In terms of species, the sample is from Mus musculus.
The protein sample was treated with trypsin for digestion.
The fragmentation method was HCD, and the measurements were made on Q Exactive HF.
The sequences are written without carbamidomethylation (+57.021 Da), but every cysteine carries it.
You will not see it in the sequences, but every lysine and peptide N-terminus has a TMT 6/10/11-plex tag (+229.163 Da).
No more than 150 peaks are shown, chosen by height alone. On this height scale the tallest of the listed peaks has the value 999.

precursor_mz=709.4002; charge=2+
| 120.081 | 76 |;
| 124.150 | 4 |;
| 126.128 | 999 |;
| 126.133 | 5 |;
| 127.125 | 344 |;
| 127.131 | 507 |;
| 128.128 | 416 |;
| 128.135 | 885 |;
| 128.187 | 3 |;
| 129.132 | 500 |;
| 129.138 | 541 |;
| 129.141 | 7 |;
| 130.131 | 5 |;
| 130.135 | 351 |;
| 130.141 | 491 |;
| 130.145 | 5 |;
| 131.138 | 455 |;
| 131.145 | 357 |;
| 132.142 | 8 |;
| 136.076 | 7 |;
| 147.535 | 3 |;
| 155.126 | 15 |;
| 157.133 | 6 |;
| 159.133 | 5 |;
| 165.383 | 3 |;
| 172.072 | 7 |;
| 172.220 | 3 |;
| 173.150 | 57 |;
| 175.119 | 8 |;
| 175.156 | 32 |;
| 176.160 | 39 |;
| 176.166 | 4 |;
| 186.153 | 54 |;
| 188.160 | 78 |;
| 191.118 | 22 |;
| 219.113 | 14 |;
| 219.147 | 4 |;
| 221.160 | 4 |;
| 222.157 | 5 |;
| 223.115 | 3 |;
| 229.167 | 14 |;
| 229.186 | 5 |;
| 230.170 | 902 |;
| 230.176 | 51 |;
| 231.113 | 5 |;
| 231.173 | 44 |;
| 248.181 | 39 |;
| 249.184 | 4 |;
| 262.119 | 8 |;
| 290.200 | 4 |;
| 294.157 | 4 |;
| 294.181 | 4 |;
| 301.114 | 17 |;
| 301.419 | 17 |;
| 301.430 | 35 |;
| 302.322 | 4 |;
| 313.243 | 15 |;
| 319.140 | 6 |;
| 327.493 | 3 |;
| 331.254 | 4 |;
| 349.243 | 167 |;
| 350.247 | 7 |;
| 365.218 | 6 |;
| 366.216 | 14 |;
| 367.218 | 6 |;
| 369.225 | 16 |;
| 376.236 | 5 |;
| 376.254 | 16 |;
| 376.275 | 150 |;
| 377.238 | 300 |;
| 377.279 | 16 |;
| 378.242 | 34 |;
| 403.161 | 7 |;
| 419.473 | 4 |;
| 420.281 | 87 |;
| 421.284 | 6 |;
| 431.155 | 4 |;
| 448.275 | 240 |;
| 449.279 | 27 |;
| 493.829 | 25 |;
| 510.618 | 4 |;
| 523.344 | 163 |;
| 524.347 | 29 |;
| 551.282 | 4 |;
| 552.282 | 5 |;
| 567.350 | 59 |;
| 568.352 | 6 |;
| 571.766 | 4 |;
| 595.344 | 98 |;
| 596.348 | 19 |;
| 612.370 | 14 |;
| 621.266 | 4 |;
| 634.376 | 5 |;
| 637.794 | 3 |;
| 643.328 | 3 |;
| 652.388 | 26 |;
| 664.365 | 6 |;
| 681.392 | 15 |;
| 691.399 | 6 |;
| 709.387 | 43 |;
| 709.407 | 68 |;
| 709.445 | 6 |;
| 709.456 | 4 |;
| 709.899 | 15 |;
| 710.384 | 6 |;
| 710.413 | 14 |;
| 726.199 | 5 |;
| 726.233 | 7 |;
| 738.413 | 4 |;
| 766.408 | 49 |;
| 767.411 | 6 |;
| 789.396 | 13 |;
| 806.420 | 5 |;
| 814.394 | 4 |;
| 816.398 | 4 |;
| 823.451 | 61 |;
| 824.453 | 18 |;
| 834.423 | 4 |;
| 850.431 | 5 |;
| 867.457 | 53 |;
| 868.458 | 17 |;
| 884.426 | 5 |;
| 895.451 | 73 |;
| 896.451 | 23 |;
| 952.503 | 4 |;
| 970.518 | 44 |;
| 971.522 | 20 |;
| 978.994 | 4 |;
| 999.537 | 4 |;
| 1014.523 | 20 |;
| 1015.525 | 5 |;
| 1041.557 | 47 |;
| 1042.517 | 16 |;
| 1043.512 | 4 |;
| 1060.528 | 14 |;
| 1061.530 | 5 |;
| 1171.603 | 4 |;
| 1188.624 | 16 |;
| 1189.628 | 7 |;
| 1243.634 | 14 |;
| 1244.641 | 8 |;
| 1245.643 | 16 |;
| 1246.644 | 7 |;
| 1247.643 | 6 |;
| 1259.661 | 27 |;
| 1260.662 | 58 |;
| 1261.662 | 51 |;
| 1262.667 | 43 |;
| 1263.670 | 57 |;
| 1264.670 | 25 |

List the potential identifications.
FAFNGEFK, 0.99

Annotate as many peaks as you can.
  376.275 y1
  523.344 y2
  652.388 y3
  823.451 y5
  970.518 y6
  1041.557 y7
  377.238 b1
  448.275 b2
  595.344 b3
  766.408 b5
  895.451 b6
  1042.517 b7
  634.376 y3-H2O
  691.399 y4-H2O
  806.420 y5-NH3
  952.503 y6-H2O
  349.243 a1
  420.281 a2
  567.350 a3
  738.413 a5
  867.457 a6
  1014.523 a7
  172.072 internal NG
  191.118 internal AF-CO
  219.113 internal AF
  262.119 internal FN
  301.114 internal NGE
  319.140 internal FNG
  120.081 immonium F
  230.170 whole tag
  126.128 reporter
  126.133 reporter
  127.125 reporter
  127.131 reporter
  128.128 reporter
  128.135 reporter
  129.132 reporter
  129.138 reporter
  129.141 reporter
  130.131 reporter
  130.135 reporter
  130.141 reporter
  130.145 reporter
  131.138 reporter
  131.145 reporter
  132.142 reporter iso1
  231.173 whole tag iso1
  350.247 a1 iso1
  377.279 y1 iso1
  378.242 b1 iso1
  421.284 a2 iso1
  449.279 b2 iso1
  524.347 y2 iso1
  568.352 a3 iso1
  596.348 b3 iso1
  767.411 b5 iso1
  824.453 y5 iso1
  868.458 a6 iso1
  896.451 b6 iso1
  971.522 y6 iso1
  1015.525 a7 iso1
  1043.512 b7 iso1

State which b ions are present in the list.
b1, b2, b3, b5, b6 and b7.

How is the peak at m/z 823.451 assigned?
The ion at m/z 823.451 is y5, corresponding to the last 5 residues (NGEFK), charge 1+.